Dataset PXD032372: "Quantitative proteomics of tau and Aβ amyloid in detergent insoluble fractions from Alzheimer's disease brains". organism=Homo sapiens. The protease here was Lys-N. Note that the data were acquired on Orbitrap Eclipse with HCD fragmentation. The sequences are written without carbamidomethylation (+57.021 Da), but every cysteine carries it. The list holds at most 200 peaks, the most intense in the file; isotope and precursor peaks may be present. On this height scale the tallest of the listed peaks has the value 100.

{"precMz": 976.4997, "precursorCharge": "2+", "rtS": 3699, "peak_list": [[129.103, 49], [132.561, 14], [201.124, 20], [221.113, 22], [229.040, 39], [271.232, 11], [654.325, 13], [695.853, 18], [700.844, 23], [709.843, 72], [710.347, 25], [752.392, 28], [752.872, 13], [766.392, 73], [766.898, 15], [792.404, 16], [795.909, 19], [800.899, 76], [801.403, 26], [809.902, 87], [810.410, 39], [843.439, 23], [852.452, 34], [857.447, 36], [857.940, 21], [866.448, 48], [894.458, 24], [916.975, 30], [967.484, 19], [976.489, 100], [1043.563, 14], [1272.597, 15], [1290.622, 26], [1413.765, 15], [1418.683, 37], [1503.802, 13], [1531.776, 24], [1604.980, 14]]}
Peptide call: KVTEGVRCICSQLSLTT (prob. 90%)
Modified residues: only the fixed ones
Chemical formula: C80H142N24O28S2
Theoretical neutral mass: 1950.9867 Da
Error: -0.9 ppm
Explained intensity: 61%
Cleavages seen: 7 of 16
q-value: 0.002
From protein: Secernin-1 (SCRN1, Q12765)
Protein's organism: Homo sapiens
Precursor neutral mass: 1950.985 Da
Stretches of unproven order: K1-I9, C10-S11
Peak identities:
- 201.124: int. VT
- 221.113: y2
- 700.844: b12-H2O^2
- 709.843: b12^2
- 710.347: b12^2 isotope
- 766.392: b13^2
- 766.898: b13^2 isotope
- 800.899: b14-H2O^2
- 801.403: b14-H2O^2 isotope
- 809.902: b14^2
- 810.410: b14^2 isotope
- 857.447: b15-H2O^2
- 866.448: b15^2
- 916.975: b16^2
- 967.484: precursor-H2O^2
- 1043.563: b9
- 1272.597: b11-H2O
- 1290.622: b11
- 1418.683: b12
- 1531.776: b13